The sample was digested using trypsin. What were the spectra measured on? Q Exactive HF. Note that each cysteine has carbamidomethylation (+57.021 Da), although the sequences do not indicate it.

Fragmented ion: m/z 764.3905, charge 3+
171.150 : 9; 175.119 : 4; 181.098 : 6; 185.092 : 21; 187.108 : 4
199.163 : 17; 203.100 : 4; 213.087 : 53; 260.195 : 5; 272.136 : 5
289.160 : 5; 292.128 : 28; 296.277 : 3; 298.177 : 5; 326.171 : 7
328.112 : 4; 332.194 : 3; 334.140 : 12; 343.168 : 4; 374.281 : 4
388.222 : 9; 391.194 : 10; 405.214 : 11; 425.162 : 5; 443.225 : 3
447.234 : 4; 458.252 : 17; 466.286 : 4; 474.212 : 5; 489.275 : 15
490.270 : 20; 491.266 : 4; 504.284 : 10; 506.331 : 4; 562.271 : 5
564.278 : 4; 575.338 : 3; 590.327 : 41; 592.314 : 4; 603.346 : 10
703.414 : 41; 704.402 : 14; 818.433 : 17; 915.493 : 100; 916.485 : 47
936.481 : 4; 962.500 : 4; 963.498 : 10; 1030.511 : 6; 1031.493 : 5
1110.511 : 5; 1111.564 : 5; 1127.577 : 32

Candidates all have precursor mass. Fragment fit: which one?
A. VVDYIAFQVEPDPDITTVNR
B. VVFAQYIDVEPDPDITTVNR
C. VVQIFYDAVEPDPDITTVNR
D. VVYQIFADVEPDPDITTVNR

VVYQIFADVEPDPDITTVNR, listed as D. The counts of b and y ions that match are 12 for A, 12 for B, 12 for C and 14 for D.

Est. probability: 99%
Fragment assignments: 915.493 (y8), 213.087 (int(PD)), 703.414 (y6), 590.327 (y5), 1127.577 (y10), 292.128 (int(YQ)), 185.092 (int(PD-CO)), 490.270 (b4), 818.433 (y7), 458.252 (y8++), 489.275 (y4), 334.140 (int(FAD)), 405.214 (int(YQI)), 603.346 (b5), 391.194 (int(VYQ)), 504.284 (int(VYQI)), 171.150 (a2), 326.171 (int(VEP)), 1030.511 (y9), 289.160 (y2), 272.136 (y2-NH3), 175.119 (y1), 936.481 (b8), 564.278 (y10++), 328.112 (int(DPD))